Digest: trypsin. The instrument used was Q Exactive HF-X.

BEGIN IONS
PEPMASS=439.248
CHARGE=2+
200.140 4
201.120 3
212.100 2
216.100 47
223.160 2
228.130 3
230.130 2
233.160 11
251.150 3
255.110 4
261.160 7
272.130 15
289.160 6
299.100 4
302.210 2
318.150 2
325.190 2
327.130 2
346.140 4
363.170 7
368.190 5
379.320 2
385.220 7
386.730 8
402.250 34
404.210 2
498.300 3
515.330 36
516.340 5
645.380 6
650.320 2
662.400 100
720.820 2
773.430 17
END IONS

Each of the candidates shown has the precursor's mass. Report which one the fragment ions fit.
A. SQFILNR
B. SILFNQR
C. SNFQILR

(A)
The counts of b and y ions that match are 6 for A, 1 for B and 0 for C.

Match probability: 95%
Peak labels: b2 = 216.100 | FI internal = 261.160 | y2-NH3 = 272.130 | y2 = 289.160 | b3-NH3 = 346.140 | b3 = 363.170 | y3-NH3 = 385.220 | y3 = 402.250 | y4-NH3 = 498.300 | y4 = 515.330 | y5-NH3 = 645.380 | y5 = 662.400 | y6-NH3 = 773.430